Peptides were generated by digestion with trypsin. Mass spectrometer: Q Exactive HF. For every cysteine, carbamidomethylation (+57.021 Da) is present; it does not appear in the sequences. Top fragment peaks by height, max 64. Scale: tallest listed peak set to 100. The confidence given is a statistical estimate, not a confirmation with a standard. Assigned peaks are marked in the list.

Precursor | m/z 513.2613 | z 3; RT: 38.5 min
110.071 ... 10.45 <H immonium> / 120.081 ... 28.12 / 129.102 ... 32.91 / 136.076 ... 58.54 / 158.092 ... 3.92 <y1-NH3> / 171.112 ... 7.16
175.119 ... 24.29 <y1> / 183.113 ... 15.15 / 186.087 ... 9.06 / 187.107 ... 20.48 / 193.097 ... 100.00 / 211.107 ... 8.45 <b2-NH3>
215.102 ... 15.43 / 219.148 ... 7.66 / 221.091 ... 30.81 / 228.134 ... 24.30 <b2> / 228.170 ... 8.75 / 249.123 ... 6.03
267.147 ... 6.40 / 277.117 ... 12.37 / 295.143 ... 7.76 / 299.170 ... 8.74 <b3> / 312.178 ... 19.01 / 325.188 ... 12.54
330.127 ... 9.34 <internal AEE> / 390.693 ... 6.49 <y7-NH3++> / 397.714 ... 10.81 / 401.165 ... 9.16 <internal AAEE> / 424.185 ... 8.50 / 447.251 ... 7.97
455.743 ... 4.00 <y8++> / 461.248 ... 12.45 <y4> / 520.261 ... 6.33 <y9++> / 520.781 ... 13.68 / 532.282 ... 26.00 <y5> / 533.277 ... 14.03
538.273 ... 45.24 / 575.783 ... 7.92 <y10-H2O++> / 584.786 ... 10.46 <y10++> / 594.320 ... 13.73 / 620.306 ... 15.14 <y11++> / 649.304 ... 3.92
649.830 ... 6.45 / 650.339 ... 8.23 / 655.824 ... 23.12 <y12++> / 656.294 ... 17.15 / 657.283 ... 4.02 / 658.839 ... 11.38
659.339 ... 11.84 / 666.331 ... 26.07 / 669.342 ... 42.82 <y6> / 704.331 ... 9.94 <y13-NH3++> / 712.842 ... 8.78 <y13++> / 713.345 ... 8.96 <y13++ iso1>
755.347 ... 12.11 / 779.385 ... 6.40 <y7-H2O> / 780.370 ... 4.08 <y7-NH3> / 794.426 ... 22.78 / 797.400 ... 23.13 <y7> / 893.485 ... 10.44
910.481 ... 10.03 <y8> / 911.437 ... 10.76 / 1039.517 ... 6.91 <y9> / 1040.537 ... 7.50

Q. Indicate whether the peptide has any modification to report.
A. No modifications to list.

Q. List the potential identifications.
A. INAAEEIQHATNAR
Confidence: 99%

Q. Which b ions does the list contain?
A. b2 and b3.

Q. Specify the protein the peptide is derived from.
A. LIM zinc-binding domain-containing protein (A0A7M7QIR6), residues 1066 to 1079 (other genes whose proteins hold it: 28).

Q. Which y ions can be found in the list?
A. y1, y4, y5, y6, y7, y8, y9, y10, y11, y12 and y13.